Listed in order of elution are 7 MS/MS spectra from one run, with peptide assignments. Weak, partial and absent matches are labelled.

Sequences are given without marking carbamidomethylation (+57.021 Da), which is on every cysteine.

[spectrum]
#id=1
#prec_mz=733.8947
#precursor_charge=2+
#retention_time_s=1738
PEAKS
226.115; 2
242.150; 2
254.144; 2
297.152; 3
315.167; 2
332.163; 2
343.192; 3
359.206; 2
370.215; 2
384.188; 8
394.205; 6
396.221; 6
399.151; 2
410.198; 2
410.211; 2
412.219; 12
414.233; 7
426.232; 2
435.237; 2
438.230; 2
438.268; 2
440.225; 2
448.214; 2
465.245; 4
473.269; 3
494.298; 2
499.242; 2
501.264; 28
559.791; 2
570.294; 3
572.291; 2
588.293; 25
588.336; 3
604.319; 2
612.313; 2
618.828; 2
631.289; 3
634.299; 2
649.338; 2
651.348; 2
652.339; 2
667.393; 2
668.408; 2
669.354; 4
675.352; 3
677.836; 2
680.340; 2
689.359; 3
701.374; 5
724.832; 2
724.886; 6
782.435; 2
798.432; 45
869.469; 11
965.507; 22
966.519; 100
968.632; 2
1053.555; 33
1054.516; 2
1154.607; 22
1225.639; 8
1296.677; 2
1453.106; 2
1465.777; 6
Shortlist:
#1 VAAATSPAPISPEQK [very strong, 99%]
Explained peaks:
| m/z | ion |
|---|---|
| 966.519 | b11 |
| 798.432 | y7 |
| 1053.555 | y10 |
| 501.264 | b6 |
| 588.293 | y5 |
| 1154.607 | y11 |
| 869.469 | y8 |
| 1225.639 | y12 |
| 414.233 | b5 |
| 724.886 | precursor-H2O++ |
| 396.221 | b5-H2O |
| 701.374 | y6 |
| 669.354 | b8 |
| 675.352 | y14-H2O++ |
| 570.294 | y5-H2O |
| 473.269 | a6 |
| 604.319 | y12-H2O++ |
| 651.348 | b8-H2O |
| 315.167 | AAAT internal |
| 426.232 | y8-H2O++ |
| 1296.677 | y13 |
| 242.150 | b3 |
| 435.237 | y8++ |

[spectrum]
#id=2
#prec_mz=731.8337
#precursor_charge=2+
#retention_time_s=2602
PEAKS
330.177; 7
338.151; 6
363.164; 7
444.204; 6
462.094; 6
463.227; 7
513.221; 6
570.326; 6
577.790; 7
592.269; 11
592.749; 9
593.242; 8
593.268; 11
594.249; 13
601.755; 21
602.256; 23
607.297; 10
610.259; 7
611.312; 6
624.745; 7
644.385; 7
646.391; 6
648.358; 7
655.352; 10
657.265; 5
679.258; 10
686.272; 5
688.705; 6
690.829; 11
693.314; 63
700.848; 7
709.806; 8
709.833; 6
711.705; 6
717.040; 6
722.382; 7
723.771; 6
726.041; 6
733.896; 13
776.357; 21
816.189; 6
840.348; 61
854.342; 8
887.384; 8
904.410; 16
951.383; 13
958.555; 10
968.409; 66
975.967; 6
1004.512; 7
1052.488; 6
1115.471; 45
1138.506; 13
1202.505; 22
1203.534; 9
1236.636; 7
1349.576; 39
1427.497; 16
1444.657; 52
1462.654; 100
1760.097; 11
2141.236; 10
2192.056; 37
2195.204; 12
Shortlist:
#1 LFSFQM[+15.9949]TENSSR [very strong, 99%]
Explained peaks:
| m/z | ion |
|---|---|
| 1462.654 | precursor |
| 968.409 | y8 |
| 693.314 | y6 |
| 840.348 | y7 |
| 1115.471 | y9 |
| 1349.576 | y11 |
| 602.256 | y10++ isotope |
| 1202.505 | y10 |
| 601.755 | y10++ |
| 776.357 | y7-CH4SO |
| 904.410 | y8-CH4SO |
| 1138.506 | y10-CH4SO |
| 951.383 | y8-NH3 |
| 592.269 | y5 |
| 592.749 | y10-H2O++ |
| 593.242 | y10-NH3++ |
| 463.227 | y4 |
| 363.164 | SFQ internal |
| 330.177 | b3-H2O |
| 338.151 | y6-H2O++ |

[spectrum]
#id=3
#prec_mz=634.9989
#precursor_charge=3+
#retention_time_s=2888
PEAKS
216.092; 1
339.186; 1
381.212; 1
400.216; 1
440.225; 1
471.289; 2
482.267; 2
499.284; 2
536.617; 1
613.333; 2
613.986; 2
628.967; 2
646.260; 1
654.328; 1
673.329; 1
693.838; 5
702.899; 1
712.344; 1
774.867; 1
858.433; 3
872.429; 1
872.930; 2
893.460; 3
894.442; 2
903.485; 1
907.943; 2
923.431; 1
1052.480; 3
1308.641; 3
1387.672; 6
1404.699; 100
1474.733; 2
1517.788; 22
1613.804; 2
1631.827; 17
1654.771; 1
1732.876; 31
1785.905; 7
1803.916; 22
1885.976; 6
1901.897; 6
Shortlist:
#1 VATNLPVREPNCLTYR [very strong, 99%]
Explained peaks:
| m/z | ion |
|---|---|
| 1404.699 | y11 |
| 1732.876 | y14 |
| 1803.916 | y15 |
| 1517.788 | y12 |
| 1631.827 | y13 |
| 1785.905 | y15-H2O |
| 1387.672 | y11-NH3 |
| 1052.480 | y8 |
| 858.433 | y14-NH3++ |
| 893.460 | y15-H2O++ |
| 499.284 | b5 |
| 1613.804 | y13-H2O |
| 471.289 | a5 |
| 654.328 | y10++ |
| 400.216 | ATNL internal |
| 712.344 | y5 |
| 923.431 | y7 |

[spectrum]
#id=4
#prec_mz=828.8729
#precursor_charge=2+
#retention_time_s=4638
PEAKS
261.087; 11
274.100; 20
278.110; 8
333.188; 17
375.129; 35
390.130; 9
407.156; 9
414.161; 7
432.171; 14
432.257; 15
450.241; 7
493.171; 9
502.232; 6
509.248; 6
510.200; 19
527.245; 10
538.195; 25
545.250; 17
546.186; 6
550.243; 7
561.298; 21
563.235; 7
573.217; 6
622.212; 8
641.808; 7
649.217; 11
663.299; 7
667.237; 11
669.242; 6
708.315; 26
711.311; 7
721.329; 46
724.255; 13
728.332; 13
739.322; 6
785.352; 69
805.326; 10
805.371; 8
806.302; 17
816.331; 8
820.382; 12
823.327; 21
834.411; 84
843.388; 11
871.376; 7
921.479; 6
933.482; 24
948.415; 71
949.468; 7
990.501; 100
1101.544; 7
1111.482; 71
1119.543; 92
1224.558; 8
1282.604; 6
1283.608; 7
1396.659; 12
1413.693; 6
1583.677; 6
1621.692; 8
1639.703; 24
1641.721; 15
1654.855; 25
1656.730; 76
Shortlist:
#1 MENYEGVLCEVWK [very strong, 99%]
Explained peaks:
| m/z | ion |
|---|---|
| 990.501 | y8 |
| 1119.543 | y9 |
| 834.411 | y6 |
| 1656.730 | precursor |
| 721.329 | y5 |
| 375.129 | b3 |
| 538.195 | b4 |
| 933.482 | y7 |
| 561.298 | y4 |
| 823.327 | b7 |
| 510.200 | a4 |
| 333.188 | y2 |
| 806.302 | b7-NH3 |
| 432.257 | y3 |
| 724.255 | b6 |
| 1396.659 | y11 |
| 667.237 | b5 |
| 261.087 | b2 |
| 649.217 | b5-H2O |
| 805.326 | b7-H2O |
| 407.156 | ENY internal |
| 278.110 | NY internal |
| 1283.608 | y10 isotope |
| 1101.544 | y9-H2O |
| 641.808 | y10++ |
| 502.232 | VLCE internal |
| 1282.604 | y10 |
Further peaks fit a co-eluting peptide: ASSGEIYYGYDGAFR [z=2] - b5 432.171, y4 450.241, b6 545.250, b7 708.315, y6 728.332, y7 785.352, b8 871.376, y8 948.415, y9 1111.482, y10 1224.558

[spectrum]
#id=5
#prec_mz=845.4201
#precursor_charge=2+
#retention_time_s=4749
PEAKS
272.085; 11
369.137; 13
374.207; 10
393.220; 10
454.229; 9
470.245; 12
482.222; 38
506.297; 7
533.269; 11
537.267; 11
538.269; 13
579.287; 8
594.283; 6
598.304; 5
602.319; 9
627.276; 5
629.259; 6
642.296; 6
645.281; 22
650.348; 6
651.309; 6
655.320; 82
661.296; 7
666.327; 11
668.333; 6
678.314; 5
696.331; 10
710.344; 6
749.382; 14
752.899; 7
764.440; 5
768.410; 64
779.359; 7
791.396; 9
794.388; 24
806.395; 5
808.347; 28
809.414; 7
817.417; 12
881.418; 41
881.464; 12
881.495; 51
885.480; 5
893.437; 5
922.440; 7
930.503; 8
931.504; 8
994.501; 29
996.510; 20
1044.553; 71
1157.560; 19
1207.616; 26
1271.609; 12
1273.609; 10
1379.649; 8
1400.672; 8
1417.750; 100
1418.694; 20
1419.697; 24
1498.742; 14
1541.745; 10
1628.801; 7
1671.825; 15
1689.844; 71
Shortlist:
#1 ATVFNYLSQCIM[+15.9949]VK [very strong, 99%]
Explained peaks:
| m/z | ion |
|---|---|
| 881.418 | y7 |
| 994.501 | y8 |
| 1207.616 | y10-CH4SO |
| 794.388 | y6 |
| 1157.560 | y9 |
| 817.417 | y7-CH4SO |
| 1271.609 | y10 |
| 533.269 | b5 |
| 666.327 | y5 |
| 696.331 | b6 |
| 393.220 | y3 |
| 791.396 | b7-H2O |
| 1400.672 | y11-H2O |
| 931.504 | y8-CH4SO isotope |
| 579.287 | y9++ |
| 930.503 | y8-CH4SO |
| 506.297 | y4 |
| 809.414 | b7 |
| 668.333 | a6 |
| 678.314 | b6-H2O |

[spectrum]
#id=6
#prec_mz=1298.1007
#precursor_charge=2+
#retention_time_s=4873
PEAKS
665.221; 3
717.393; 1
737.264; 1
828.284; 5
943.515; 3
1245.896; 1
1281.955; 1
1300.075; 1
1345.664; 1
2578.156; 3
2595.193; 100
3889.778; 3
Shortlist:
#1 DPEYCYPNVLSNAELNANLGDVK [weak, 60%]
Explained peaks:
| m/z | ion |
|---|---|
| 2595.193 | precursor |
| 828.284 | b6 |
| 943.515 | y9 |
| 665.221 | b5 |

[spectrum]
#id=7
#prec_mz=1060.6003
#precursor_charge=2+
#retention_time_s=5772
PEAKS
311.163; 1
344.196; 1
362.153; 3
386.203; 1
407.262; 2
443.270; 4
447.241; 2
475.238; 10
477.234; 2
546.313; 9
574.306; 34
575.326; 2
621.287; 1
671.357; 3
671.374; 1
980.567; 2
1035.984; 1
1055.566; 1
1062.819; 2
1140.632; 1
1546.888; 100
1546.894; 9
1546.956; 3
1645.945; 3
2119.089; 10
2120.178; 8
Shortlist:
#1 MVMLVPPVIPALQGESVALR [strong, 90%]
Explained peaks:
| m/z | ion |
|---|---|
| 574.306 | b5 |
| 475.238 | b4 |
| 1546.894 | y15 |
| 546.313 | a5 |
| 2120.178 | precursor |
| 443.270 | VMLV internal |
| 362.153 | b3 |
| 671.357 | b6 |
| 1645.945 | y16 |
| 980.567 | b9 |
| 407.262 | LVPP internal |
| 447.241 | a4 |
| 1140.632 | y11 |
| 344.196 | VML internal |

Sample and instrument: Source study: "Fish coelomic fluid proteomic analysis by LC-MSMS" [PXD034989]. The enzyme used for digestion was trypsin. The mass spectrometer used for acquisition was timsTOF Pro.